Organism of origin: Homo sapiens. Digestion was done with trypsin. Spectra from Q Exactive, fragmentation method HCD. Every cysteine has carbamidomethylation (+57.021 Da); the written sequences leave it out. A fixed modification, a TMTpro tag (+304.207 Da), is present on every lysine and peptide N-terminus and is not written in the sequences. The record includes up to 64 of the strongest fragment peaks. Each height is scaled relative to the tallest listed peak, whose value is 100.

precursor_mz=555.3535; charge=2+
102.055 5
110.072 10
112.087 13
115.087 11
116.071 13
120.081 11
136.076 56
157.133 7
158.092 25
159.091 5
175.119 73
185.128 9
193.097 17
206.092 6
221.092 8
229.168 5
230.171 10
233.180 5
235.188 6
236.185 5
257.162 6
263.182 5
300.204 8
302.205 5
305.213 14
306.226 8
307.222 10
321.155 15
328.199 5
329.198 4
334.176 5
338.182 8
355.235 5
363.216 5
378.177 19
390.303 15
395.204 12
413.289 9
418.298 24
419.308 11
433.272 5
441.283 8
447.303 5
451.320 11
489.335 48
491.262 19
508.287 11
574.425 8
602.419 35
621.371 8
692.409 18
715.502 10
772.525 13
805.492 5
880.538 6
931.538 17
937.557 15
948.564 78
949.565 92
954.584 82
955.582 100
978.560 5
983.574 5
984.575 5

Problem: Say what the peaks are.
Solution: 112.087 is imm. R-NH3 | 136.076 is imm. Y | 158.092 is y1-NH3 | 175.119 is y1 | 305.213 is cleaved tag | 321.155 is y2-NH3 | 334.176 is LGY internal | 338.182 is y2 | 355.235 is AILG internal | 378.177 is y3-NH3 | 390.303 is a1 | 395.204 is y3 | 418.298 is b1 | 489.335 is b2 | 491.262 is y4-NH3 | 508.287 is y4 | 574.425 is a3 | 602.419 is b3 | 621.371 is y5 | 692.409 is y6 | 715.502 is b4 | 772.525 is b5

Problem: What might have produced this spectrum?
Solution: IAILGYR (99%)

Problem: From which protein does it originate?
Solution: GTP-binding protein Rheb (RHEB, Q15382), residues 9 to 15.

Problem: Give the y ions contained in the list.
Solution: y1, y2, y3, y4, y5 and y6.

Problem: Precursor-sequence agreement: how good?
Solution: Compared with the calculated m/z (555.3537), the error amounts to -0.4 ppm.

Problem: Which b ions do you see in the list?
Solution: b1, b2, b3, b4 and b5.